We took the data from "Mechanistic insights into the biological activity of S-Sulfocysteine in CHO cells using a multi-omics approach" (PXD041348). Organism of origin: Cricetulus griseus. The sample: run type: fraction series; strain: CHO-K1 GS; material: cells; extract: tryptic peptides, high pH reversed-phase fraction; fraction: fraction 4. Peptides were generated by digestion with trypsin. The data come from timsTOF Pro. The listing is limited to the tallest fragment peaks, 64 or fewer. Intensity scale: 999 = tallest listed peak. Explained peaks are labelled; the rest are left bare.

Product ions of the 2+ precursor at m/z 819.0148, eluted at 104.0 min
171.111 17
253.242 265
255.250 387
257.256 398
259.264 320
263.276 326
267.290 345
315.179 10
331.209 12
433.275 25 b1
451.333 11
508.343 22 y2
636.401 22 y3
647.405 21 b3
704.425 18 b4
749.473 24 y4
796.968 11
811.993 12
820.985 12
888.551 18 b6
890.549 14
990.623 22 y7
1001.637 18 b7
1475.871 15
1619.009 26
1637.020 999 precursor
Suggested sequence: [+304.2071]-QTIGLALQGK[+304.2071] (highly likely, 90%)
Formula: C61[13C]14H131N15[15N]4O20
Precursor mass error: -1.1 ppm
Matched intensity: 35%
Stretches of unproven order: T2-I3, L5-A6, G9-K10